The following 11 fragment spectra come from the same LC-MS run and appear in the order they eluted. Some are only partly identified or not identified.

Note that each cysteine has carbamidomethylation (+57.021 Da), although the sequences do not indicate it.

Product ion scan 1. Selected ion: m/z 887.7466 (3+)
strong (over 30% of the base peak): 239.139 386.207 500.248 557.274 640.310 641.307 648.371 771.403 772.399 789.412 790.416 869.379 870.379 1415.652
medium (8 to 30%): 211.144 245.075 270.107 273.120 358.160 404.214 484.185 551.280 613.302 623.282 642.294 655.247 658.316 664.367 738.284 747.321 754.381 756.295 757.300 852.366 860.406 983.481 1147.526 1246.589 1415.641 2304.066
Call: DEIPEYLTGEVPGDYGYDPFGLSK (probable, 90%)
Formula: C122H173N25O42
Monoisotopic mass: 2660.2170 Da
Residues the ladder does not order: D1-E2, P4-Y6, T8-E10, P12-Y15, G16-D18, P19-K24
Labelled peaks: 245.075: b2 | 358.160: b3 | 648.371: y6 | 747.321: b6 | 860.406: b7 | 983.481: y9 | 1147.526: b10 | 1246.589: b11 | 1415.652: y13 | 2304.066: y21

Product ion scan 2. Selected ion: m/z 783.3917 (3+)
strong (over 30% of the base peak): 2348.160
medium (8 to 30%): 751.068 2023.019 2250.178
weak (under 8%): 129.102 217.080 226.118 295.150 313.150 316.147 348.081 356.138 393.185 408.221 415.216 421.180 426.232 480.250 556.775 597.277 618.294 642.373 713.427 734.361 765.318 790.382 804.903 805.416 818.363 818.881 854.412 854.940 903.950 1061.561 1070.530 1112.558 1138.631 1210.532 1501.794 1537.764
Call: KVSEVVAPQSIPEEVSS(ph)GRGGR (outside chance, 30%) / KVSEVVAPQSIPEEVS(ph)SGRGGR (outside chance, 30%)
Labelled peaks under the best match: 316.147: int VSE | 356.138: int PEE | 415.216: int VSEV | 426.232: b4-H2O | 556.775: y11-H3PO4++ | 642.373: b6 | 713.427: b7 | 804.903: y16-H3PO4++ | 818.363: y15++ | 903.950: y18-H3PO4++ | 1061.561: y21-H3PO4++ | 1112.558: y11-H3PO4 | 1138.631: b11 | 1210.532: y11 | 1537.764: y15-H3PO4 | 2023.019: y20-H3PO4

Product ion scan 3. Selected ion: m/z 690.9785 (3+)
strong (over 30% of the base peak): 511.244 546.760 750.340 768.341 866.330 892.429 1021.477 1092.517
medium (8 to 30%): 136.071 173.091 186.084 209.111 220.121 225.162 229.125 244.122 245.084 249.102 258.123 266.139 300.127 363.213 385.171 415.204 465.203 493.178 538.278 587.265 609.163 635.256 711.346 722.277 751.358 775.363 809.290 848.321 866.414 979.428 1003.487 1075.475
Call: QHPM(ox)PVSVEAIGSSSSS(ph)FK (outside chance, 35%) / QHPM(ox)PVSVEAIGSSSS(ph)SFK (outside chance, 25%) / QHPM(ox)PVSVEAIGSSS(ph)SSFK (outside chance, 15%) / QHPM(ox)PVSVEAIGSS(ph)SSSFK (outside chance, 10%)
Labelled peaks under the best match: 249.102: b2-NH3 | 511.244: b9++ | 546.760: b10++ | 722.277: y6 | 775.363: b7-H2O | 848.321: y8-H2O | 866.330: y8 | 892.429: b8 | 979.428: y9 | 1021.477: b9 | 1075.475: b10-NH3 | 1092.517: b10

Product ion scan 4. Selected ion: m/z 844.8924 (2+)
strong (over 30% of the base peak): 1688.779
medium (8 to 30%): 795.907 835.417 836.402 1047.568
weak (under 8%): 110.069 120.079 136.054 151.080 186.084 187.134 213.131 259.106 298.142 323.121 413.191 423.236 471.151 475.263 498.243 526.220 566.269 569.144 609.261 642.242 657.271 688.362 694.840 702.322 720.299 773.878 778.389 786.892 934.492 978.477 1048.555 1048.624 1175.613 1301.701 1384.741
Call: S(ph)TTSGQLVFHQFTR (uncertain, 55%) / ST(ph)TSGQLVFHQFTR (outside chance, 15%) / STTS(ph)GQLVFHQFTR (outside chance, 10%) / STT(ph)SGQLVFHQFTR (outside chance, 10%)
Labelled peaks under the best match: 110.069: imm(H) | 120.079: imm(F) | 413.191: int FHQ | 423.236: y3 | 688.362: y5 | 795.907: precursor-H3PO4++ | 835.417: y6 | 934.492: y7 | 1047.568: y8 | 1175.613: y9 | 1688.779: precursor

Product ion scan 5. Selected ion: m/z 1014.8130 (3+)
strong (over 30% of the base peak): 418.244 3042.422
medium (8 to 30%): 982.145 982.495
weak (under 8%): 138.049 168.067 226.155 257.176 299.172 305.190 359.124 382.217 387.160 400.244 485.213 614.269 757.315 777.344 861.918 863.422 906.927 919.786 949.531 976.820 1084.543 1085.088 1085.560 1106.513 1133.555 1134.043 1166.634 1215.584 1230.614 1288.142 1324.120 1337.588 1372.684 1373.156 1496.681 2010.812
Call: GLQADEYPSLRPS(ph)GSGKLENGECLVSAK (uncertain, 40%) / GLQADEYPSLRPSGS(ph)GKLENGECLVSAK (outside chance, 30%) / GLQADEYPS(ph)LRPSGSGKLENGECLVSAK (outside chance, 20%)
Labelled peaks under the best match: 299.172: b3 | 614.269: b6 | 777.344: b7 | 863.422: y8 | 906.927: y17++ | 982.145: precursor-H3PO4+++ | 1084.543: y21-H3PO4++ | 1106.513: y10 | 1133.555: y21++ | 1230.614: b11 | 1288.142: y24-H3PO4++ | 3042.422: precursor

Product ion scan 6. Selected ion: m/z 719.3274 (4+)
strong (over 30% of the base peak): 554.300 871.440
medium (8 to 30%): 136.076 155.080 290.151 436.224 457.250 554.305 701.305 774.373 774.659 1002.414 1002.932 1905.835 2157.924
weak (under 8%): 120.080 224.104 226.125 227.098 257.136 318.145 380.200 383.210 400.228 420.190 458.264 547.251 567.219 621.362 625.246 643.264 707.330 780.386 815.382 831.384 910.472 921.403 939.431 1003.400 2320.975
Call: GGS(ph)PGPFPEHLQHFSGQYPGYPGPQR (outside chance, 25%) / GGSPGPFPEHLQHFSGQY(ph)PGYPGPQR (outside chance, 20%) / GGSPGPFPEHLQHFS(ph)GQYPGYPGPQR (outside chance, 15%)
Labelled peaks under the best match: 120.080: imm(F) | 136.076: imm(Y) | 318.145: int YPG | 400.228: y3 | 420.190: int FSGQ | 436.224: y8++ | 457.250: y4 | 554.305: y5 | 871.440: y8 | 1002.414: b18++ | 2157.924: b20 | 2320.975: b21

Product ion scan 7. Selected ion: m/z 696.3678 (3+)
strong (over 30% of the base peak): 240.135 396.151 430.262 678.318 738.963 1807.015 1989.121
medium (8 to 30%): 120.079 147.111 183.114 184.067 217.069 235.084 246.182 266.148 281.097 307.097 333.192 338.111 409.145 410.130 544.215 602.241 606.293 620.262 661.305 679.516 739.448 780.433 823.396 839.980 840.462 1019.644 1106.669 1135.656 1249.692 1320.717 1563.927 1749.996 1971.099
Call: S(ph)LGADSPNVRPGISLIPSVK (probable, 90%)
Formula: C88H152N25O31P
Monoisotopic mass: 2086.0824 Da
Residues the ladder does not order: S1-L2, P7-I16, P17-S18
Labelled peaks: 147.111: y1 | 183.114: b2-H3PO4 | 240.135: b3-H3PO4 | 246.182: y2 | 338.111: b3 | 409.145: b4 | 430.262: y4 | 738.963: y14++ | 780.433: b16-H3PO4++ | 823.396: b9-H3PO4 | 839.980: y16++ | 1563.927: y15 | 1749.996: y17 | 1807.015: y18

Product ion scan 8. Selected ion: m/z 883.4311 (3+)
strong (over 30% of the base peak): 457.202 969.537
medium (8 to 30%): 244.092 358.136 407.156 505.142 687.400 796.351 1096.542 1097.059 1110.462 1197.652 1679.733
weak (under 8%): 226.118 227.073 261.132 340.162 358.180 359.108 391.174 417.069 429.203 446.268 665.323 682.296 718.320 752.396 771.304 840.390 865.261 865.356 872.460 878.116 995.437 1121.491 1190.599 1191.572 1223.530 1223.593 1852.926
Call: DQNVPQNPEVSNEDLPGQLQDLAK (probable, 90%)
Formula: C111H178N32O43
Monoisotopic mass: 2647.2726 Da
Residues the ladder does not order: D1-Q2, P5-N7, P8-E13, D14-L15, P16-Q18, L19-Q20, D21-K24
Labelled peaks: 226.118: int PQ | 244.092: b2 | 340.162: int PQN | 358.136: b3 | 446.268: y4 | 457.202: b4 | 665.323: int PQNPEV | 687.400: y6 | 796.351: b7 | 969.537: y9 | 1096.542: y20++ | 1197.652: y11 | 1679.733: b15 | 1852.926: y17

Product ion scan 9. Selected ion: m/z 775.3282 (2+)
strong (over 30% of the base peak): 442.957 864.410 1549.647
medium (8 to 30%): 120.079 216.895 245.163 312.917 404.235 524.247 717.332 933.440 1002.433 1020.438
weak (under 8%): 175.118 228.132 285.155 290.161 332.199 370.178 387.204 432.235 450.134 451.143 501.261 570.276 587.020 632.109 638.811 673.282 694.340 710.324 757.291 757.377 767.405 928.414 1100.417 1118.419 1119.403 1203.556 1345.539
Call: GFGGLSS(ph)PGWSFDR (uncertain, 60%) / GFGGLS(ph)SPGWSFDR (outside chance, 35%)
Labelled peaks under the best match: 120.079: imm(F) | 175.118: y1 | 228.132: int GGL | 524.247: y4 | 673.282: y12++ | 710.324: y5 | 864.410: y7 | 928.414: b10-H3PO4 | 1020.438: y9-H3PO4 | 1100.417: y9-H2O | 1118.419: y9 | 1345.539: y12 | 1549.647: precursor

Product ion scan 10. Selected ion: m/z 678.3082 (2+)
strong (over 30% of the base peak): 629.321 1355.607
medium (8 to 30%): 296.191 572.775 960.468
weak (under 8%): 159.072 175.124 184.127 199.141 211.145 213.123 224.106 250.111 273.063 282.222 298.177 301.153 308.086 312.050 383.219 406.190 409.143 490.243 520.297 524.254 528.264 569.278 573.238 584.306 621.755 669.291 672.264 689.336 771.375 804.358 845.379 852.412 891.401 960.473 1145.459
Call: IPSPGGFDSS(ph)RR (uncertain, 55%) / IPSPGGFDS(ph)SRR (outside chance, 35%)
Labelled peaks under the best match: 211.145: b2 | 298.177: b3 | 524.254: y10-H3PO4++ | 572.775: y11-H3PO4++ | 573.238: y10++ | 621.755: y11++ | 629.321: precursor-H3PO4++ | 669.291: precursor-H2O++ | 771.375: b8 | 960.468: y9-H3PO4 | 1145.459: y10 | 1355.607: precursor

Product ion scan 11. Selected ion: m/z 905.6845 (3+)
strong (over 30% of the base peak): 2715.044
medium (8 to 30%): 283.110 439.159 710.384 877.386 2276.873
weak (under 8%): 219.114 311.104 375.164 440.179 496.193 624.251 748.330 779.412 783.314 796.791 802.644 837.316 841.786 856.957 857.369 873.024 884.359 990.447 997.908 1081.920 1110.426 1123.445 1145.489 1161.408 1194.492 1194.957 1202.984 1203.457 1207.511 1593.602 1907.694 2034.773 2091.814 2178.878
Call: M(ox)YQGAGGDMDGAM(ox)DDDAPAPSGGSGAGPK (outside chance, 20%) / M(ox)YQGAGGDM(ox)DGAMDDDAPAPSGGSGAGPK (outside chance, 20%) / NDSENEDGSDSDNQENTHHTDAQR (outside chance, 10%)
Labelled peaks under the best match: 283.110: a2 | 311.104: b2 | 375.164: b3-CH4SO | 439.159: b3 | 496.193: b4 | 624.251: b6 | 884.359: precursor-CH4SO+++ | 1110.426: y25++ | 1194.492: y27-NH3++ | 1202.984: y27++ | 2034.773: y22 | 2091.814: y23 | 2276.873: y26 | 2715.044: precursor

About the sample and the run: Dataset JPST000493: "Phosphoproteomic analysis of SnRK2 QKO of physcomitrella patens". The study looks for phosphoproteins that act downstream of SnRK2 protein kinases in abscisic acid (ABA) signalling in the moss Physcomitrella patens. Phosphoproteomes of a SnRK2 quadruple knockout mutant were measured by label-free LC-MS/MS, presumably alongside wild type. Experimental condition: organism: Physcomitrella patens. Proteolytic enzyme: trypsin. Measurements were performed with TripleTOF 5600 as the instrument.